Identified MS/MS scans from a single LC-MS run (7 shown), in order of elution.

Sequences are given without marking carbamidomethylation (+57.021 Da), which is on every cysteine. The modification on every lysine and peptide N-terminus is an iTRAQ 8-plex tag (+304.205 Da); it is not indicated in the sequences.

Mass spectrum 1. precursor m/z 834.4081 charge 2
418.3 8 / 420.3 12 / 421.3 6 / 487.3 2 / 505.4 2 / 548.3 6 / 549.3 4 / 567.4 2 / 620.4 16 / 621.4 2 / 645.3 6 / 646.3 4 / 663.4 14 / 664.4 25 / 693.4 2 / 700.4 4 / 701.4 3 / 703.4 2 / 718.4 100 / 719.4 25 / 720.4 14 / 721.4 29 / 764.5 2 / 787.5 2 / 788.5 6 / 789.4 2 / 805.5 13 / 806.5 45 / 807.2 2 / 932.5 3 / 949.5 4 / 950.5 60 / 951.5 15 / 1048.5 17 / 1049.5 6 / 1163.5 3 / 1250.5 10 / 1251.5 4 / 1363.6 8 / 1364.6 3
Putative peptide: LSDGSADPSSSAGGR
Chance of being right: 90%
Calculated mass: 1666.8065 Da
Stretches of unproven order: G4-S5, A6-D7, P8-R15
Fragment ions:
m/z 418.3: b1
m/z 487.3: b2-H2O
m/z 505.4: b2
m/z 620.4: b3
m/z 700.4: y8-H2O
m/z 718.4: y8
m/z 719.4: y8 M+1
m/z 764.5: b5
m/z 932.5: b7-H2O
m/z 950.5: b7
m/z 951.5: b7 M+1
m/z 1048.5: y12
m/z 1049.5: y12 M+1
m/z 1163.5: y13
m/z 1250.5: y14
m/z 1251.5: y14 M+1

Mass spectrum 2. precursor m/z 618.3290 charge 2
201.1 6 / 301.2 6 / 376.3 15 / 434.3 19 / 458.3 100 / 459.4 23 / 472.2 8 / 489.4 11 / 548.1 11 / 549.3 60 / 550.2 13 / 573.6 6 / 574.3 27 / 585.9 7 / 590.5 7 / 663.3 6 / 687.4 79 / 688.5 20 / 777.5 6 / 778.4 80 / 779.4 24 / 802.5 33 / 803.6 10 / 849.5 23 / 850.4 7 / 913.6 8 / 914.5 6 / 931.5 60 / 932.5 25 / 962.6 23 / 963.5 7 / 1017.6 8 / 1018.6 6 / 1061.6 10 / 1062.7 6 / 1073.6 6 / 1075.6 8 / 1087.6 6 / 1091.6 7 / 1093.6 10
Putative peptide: EDNDALVR
Chance of being right: 99%
Calculated mass: 1234.6460 Da
Stretches of unproven order: none
Fragment ions:
m/z 434.3: b1
m/z 458.3: y4
m/z 459.4: y4 M+1
m/z 549.3: b2
m/z 550.2: b2 M+1
m/z 663.3: b3
m/z 687.4: y6
m/z 688.5: y6 M+1
m/z 778.4: b4
m/z 779.4: b4 M+1
m/z 802.5: y7
m/z 803.6: y7 M+1
m/z 849.5: b5
m/z 850.4: b5 M+1
m/z 962.6: b6
m/z 963.5: b6 M+1
m/z 1061.6: b7
m/z 1062.7: b7 M+1

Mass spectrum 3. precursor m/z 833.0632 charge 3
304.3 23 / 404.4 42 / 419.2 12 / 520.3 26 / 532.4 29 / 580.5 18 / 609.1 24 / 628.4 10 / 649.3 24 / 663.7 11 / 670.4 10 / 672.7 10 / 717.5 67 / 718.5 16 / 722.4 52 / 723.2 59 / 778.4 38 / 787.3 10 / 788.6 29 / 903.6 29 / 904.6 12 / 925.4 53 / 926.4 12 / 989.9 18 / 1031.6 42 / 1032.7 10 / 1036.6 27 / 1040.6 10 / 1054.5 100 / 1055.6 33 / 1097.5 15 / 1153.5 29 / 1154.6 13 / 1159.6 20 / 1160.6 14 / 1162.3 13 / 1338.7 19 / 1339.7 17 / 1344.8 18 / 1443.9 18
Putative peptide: VQGQVSQQGQVEM[+15.9949]EETDER
Chance of being right: 99%
Calculated mass: 2496.1705 Da
Stretches of unproven order: G3-Q4, V5-S6
Fragment ions:
m/z 304.3: y2
m/z 404.4: b1
m/z 419.2: y3
m/z 520.3: y4
m/z 532.4: b2
m/z 580.5: b8++
m/z 609.1: b9++
m/z 649.3: y5
m/z 672.7: b10++
m/z 717.5: b4
m/z 718.5: b4 M+1
m/z 722.4: b11++
m/z 778.4: y6
m/z 787.3: b12++
m/z 788.6: a5
m/z 903.6: b6
m/z 904.6: b6 M+1
m/z 925.4: y7
m/z 926.4: y7 M+1
m/z 989.9: b15++
m/z 1031.6: b7
m/z 1032.7: b7 M+1
m/z 1036.6: y8-H2O
m/z 1054.5: y8
m/z 1055.6: y8 M+1
m/z 1097.5: b17++
m/z 1153.5: y9
m/z 1154.6: y9 M+1
m/z 1159.6: b8
m/z 1160.6: b8 M+1
m/z 1162.3: b18++
m/z 1338.7: y11
m/z 1339.7: y11 M+1
m/z 1344.8: b10
m/z 1443.9: b11

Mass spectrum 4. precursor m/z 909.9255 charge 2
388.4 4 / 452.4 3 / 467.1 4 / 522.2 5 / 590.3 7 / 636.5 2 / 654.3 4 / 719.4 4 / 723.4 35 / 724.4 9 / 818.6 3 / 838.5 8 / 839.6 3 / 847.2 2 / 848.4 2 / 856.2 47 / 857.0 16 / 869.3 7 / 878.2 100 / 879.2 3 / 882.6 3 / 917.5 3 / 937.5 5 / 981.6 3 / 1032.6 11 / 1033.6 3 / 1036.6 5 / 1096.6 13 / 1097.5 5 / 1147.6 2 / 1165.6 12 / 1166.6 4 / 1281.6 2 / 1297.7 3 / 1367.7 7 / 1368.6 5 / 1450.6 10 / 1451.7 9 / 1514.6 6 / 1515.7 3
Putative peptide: M[+15.9949]SDEVVDSNPYSR
Chance of being right: 99%
Calculated mass: 1817.8408 Da
Stretches of unproven order: S2-D3, S8-N9, P10-R13
Fragment ions:
m/z 452.4: b1
m/z 522.2: y4
m/z 654.3: b3
m/z 723.4: y6
m/z 724.4: y6 M+1
m/z 838.5: y7
m/z 839.6: y7 M+1
m/z 882.6: b5
m/z 937.5: y8
m/z 981.6: b6
m/z 1036.6: y9
m/z 1096.6: b7
m/z 1097.5: b7 M+1
m/z 1147.6: y10-H2O
m/z 1165.6: y10
m/z 1297.7: b9
m/z 1367.7: y12
m/z 1368.6: y12 M+1

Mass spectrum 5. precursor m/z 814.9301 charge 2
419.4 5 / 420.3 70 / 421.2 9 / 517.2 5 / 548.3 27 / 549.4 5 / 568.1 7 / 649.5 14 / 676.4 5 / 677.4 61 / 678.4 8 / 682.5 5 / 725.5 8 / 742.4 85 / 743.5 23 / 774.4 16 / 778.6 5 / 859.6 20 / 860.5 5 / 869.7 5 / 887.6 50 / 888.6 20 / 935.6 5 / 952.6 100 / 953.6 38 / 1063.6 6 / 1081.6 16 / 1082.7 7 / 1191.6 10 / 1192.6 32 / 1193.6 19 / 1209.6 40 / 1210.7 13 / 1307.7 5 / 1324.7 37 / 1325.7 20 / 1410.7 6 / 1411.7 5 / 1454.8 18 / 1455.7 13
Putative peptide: DQEPIPQNIDR
Chance of being right: 99%
Calculated mass: 1627.8473 Da
Stretches of unproven order: P6-Q7, N8-D10
Fragment ions:
m/z 419.4: y7-H2O++
m/z 420.3: b1
m/z 421.2: b1 M+1
m/z 517.2: y4
m/z 548.3: b2
m/z 549.4: b2 M+1
m/z 649.5: a3
m/z 677.4: b3
m/z 678.4: b3 M+1
m/z 725.5: y6-NH3
m/z 742.4: y6
m/z 743.5: y6 M+1
m/z 774.4: b4
m/z 859.6: a5
m/z 887.6: b5
m/z 888.6: b5 M+1
m/z 935.6: y8-NH3
m/z 952.6: y8
m/z 953.6: y8 M+1
m/z 1063.6: y9-H2O
m/z 1081.6: y9
m/z 1082.7: y9 M+1
m/z 1191.6: y10-H2O
m/z 1192.6: y10-NH3
m/z 1193.6: y10-NH3 M+1
m/z 1209.6: y10
m/z 1210.7: y10 M+1
m/z 1454.8: b10
m/z 1455.7: b10 M+1

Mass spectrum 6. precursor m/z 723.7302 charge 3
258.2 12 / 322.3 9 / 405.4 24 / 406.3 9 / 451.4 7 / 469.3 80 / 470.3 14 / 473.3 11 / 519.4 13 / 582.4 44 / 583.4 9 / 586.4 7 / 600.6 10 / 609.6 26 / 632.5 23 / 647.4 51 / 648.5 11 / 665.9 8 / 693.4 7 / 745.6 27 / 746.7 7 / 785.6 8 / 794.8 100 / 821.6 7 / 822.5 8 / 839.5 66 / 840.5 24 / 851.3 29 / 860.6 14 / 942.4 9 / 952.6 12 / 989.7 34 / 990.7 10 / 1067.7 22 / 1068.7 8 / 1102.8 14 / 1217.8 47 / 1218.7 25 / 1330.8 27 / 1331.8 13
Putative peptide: TLLLDELDIQELFM[+15.9949]R
Chance of being right: 99%
Calculated mass: 2168.1706 Da
Stretches of unproven order: T1-L2, Q10-E11, M14-R15
Fragment ions:
m/z 322.3: y2
m/z 451.4: y3-H2O
m/z 469.3: y3
m/z 470.3: y3 M+1
m/z 519.4: b2
m/z 582.4: y4
m/z 583.4: y4 M+1
m/z 600.6: b8-H2O++
m/z 609.6: b8++
m/z 632.5: b3
m/z 665.9: b9++
m/z 693.4: y5-H2O
m/z 745.6: b4
m/z 746.7: b4 M+1
m/z 785.6: b11-H2O++
m/z 794.8: b11++
m/z 821.6: y6-H2O
m/z 822.5: y6-NH3
m/z 839.5: y6
m/z 840.5: y6 M+1
m/z 851.3: b12++
m/z 860.6: b5
m/z 952.6: y7
m/z 989.7: b6
m/z 990.7: b6 M+1
m/z 1067.7: y8
m/z 1068.7: y8 M+1
m/z 1102.8: b7
m/z 1217.8: b8
m/z 1218.7: b8 M+1
m/z 1330.8: b9
m/z 1331.8: b9 M+1

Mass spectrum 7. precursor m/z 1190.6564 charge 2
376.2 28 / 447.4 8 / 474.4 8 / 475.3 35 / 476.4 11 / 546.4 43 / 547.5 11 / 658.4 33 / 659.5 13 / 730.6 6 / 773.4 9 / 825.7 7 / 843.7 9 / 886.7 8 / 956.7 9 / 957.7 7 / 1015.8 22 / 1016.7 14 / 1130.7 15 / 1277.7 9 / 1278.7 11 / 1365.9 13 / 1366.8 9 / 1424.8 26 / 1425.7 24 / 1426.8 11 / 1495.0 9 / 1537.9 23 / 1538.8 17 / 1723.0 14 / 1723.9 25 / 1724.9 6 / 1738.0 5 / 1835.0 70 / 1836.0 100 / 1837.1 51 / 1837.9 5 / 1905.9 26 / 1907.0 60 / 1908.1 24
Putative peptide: AVAPSIIFFDELDALAVER
Chance of being right: 99%
Calculated mass: 2379.2993 Da
Stretches of unproven order: A14-L15, A16-R19
Fragment ions:
m/z 376.2: b1
m/z 447.4: a2
m/z 474.4: y4
m/z 475.3: b2
m/z 476.4: b2 M+1
m/z 546.4: b3
m/z 547.5: b3 M+1
m/z 658.4: y6
m/z 659.5: y6 M+1
m/z 730.6: b5
m/z 773.4: y7
m/z 825.7: b6-H2O
m/z 843.7: b6
m/z 886.7: y8
m/z 956.7: b7
m/z 957.7: b7 M+1
m/z 1015.8: y9
m/z 1016.7: y9 M+1
m/z 1130.7: y10
m/z 1277.7: y11
m/z 1365.9: b10
m/z 1366.8: b10 M+1
m/z 1424.8: y12
m/z 1425.7: y12 M+1
m/z 1495.0: b11
m/z 1537.9: y13
m/z 1538.8: y13 M+1
m/z 1723.0: b13
m/z 1738.0: y15
m/z 1835.0: y16
m/z 1905.9: y17
m/z 1907.0: b15
m/z 1908.1: b15 M+1

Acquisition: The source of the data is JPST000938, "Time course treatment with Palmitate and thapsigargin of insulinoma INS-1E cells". In terms of species, the sample is from Rattus rattus. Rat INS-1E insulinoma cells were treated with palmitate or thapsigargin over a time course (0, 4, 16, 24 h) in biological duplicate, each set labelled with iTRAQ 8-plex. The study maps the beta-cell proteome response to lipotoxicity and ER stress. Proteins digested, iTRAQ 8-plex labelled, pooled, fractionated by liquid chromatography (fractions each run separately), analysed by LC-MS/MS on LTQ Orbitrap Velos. The sample: material: INS-1E insulinoma cells; strain: INS-1E. The protease used was trypsin. For these measurements the instrument was LTQ Orbitrap Velos and fragmentation was done by CID. The fragment scans are low resolution (about ±0.5 m/z).